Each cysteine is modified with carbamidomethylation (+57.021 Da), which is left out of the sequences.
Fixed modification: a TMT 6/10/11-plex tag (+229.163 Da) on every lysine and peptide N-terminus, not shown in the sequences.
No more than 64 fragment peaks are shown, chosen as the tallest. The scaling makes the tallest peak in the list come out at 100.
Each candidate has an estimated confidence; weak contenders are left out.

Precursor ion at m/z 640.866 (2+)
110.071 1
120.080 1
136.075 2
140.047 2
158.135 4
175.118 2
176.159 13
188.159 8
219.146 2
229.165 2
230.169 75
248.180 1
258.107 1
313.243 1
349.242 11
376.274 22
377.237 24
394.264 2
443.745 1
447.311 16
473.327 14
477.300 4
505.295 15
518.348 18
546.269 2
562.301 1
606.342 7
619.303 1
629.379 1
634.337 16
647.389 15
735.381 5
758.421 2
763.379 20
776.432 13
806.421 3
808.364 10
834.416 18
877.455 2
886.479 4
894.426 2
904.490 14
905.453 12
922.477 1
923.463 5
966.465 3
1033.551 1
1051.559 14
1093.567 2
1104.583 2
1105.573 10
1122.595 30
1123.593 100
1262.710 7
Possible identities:
- FQEEAAK 99%
Modified residues: only the fixed ones
Molecular formula: C52[13C]8H95N11[15N]2O17
Theoretical neutral mass: 1279.7178 Da
Explained intensity: 57%
Bond coverage: 6 of 6
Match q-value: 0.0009
Protein match: threonine--tRNA ligase (NEMVEDRAFT_v1g219591, A7SYN6)
Precursor neutral mass: 1279.717 Da
Order not shown by the fragments: none
Fragment ions: 376.274 = y1 +K; 447.311 = y2 +A; 518.348 = y3 +A; 647.389 = y4 +E; 776.432 = y5 +E; 904.490 = y6 +Q; 377.237 = b1 +F; 505.295 = b2 +Q; 634.337 = b3 +E; 763.379 = b4 +E; 834.416 = b5 +A; 905.453 = b6 +A; 629.379 = y4-H2O; 758.421 = y5-H2O; 886.479 = y6-H2O; 443.745 = y6-H2O²⁺; 349.242 = a1; 477.300 = a2; 606.342 = a3; 735.381 = a4; 806.421 = a5; 877.455 = a6; 258.107 = internal QE; 120.080 = immonium F; 230.169 = whole tag

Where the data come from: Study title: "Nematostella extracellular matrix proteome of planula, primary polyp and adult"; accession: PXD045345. This one is from Nematostella vectensis. Recorded for this sample: material: decellularized mesoglea (extracellular matrix). Protease for the digest: trypsin. Instrument | Q Exactive.